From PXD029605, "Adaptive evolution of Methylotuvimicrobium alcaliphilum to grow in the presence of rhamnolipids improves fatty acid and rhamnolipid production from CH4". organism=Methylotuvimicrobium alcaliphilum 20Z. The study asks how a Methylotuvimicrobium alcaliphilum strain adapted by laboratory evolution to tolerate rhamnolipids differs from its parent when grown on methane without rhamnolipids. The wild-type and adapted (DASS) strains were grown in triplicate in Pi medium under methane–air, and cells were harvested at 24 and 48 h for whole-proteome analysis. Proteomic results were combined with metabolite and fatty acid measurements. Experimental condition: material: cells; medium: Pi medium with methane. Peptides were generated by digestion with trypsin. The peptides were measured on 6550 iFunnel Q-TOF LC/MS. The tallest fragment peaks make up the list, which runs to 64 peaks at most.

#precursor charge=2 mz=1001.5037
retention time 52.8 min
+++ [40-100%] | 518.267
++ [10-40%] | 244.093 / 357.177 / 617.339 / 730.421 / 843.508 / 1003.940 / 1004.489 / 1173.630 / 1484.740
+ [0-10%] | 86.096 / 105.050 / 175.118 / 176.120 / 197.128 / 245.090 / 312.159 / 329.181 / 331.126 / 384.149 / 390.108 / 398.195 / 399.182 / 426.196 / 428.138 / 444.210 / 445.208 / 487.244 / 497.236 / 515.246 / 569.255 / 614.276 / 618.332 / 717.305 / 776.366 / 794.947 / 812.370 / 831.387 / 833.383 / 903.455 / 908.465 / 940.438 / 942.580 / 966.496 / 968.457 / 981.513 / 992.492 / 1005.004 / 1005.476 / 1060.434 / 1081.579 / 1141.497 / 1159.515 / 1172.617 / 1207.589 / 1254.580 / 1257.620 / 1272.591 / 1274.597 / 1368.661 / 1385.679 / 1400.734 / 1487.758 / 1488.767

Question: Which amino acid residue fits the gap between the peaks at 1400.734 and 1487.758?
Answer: They sit 87.024 apart, and that matches serine (S) (residue mass 87.032).

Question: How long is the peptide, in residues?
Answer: It contains 20 residues.

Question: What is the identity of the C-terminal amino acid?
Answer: R = arginine.

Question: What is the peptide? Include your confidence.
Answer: DAGLSASDIDDVILVGGQTR
Match confidence: 99%
Could also be: none found

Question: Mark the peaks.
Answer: imm. L/I 86.096, y1 175.118, b3 244.093, a4 329.181, b4 357.177, b5-H2O 426.196, b5 444.210, b6-H2O 497.236, b6 515.246, y5 518.267, y6 617.339, b8 717.305, y7 730.421, b9-H2O 812.370, y8 843.508, y18++ 908.465, y9 942.580, precursor-H2O++ 992.492, b11 1060.434, b12-H2O 1141.497, b12 1159.515, y11 1172.617, b13-H2O 1254.580, b13 1272.591, b14 1385.679, y13 1400.734, b15 1484.740, y14 1487.758, y14 isotope 1488.767

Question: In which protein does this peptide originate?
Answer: Chaperone protein DnaK (dnaK, G4T2C5), residues 326 to 345.

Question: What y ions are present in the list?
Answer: y1, y5, y6, y7, y8, y9, y11, y13, y14 and y18.

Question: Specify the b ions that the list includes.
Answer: b3, b4, b5, b6, b8, b11, b12, b13, b14 and b15.

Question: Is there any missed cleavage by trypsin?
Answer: Zero missed sites.